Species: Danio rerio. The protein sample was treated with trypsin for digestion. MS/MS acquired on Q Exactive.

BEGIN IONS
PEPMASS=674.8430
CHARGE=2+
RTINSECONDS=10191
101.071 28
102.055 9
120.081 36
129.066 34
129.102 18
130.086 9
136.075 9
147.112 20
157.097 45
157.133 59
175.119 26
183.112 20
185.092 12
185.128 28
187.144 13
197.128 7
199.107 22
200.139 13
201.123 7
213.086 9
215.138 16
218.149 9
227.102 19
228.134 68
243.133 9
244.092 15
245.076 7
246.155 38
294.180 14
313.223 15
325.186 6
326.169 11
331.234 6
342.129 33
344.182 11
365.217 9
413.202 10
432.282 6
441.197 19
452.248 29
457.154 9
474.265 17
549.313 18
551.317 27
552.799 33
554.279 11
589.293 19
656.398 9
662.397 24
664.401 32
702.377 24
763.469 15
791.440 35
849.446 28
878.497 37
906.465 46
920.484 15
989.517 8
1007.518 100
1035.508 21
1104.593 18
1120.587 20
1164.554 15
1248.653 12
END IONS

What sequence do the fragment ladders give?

Precursor record: m/z 674.8430 | charge 2+ | neutral mass 1347.671 Da.

y ions: C-terminus first, starting mass water plus a proton (19.018):
y1 175.119: +156.101 = R
y2 246.155: +71.036 = A
y4 474.265: +228.110 = possibly D + L/I, or E + V, or M + P (order not shown)
y5 589.293: +115.028 = D
y6 702.377: +113.084 = L/I
y7 849.446: +147.069 = F
y8 920.484: +71.038 = A
y9 1035.508: +115.024 = D
y10 1164.554: +129.046 = E
Step from the last y ion to MH+: 184.12 = possibly A + L/I (order not shown)

Putting the steps together: [184.12]EDAFLD[228.110]AR. This is not a full sequence. Mass does not tell L from I, so L stands for either.

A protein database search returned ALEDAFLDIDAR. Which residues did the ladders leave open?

- AL: calculated 184.121, observed 184.12
- ID: calculated 228.111, observed 228.110
The peptide's calculated mass is 1347.667 Da.

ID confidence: firm, 99%
Peak labels: y1 (175.119), y2 (246.155), y4 (474.265), y5 (589.293), y6 (702.377), y7 (849.446), y8 (920.484), y9 (1035.508), y10 (1164.554), b2 (185.128), a2 (157.133), imm. E (102.055), imm. F (120.081)
Probably mixed in: GADPEDVIVSAFK (2+), giving b2 (129.066), y1 (147.112), b3 (244.092), y2 (294.180), y3 (365.217), y4 (452.248), y5 (551.317), y6 (664.401), y7 (763.469), y8 (878.497), y10 (1104.593)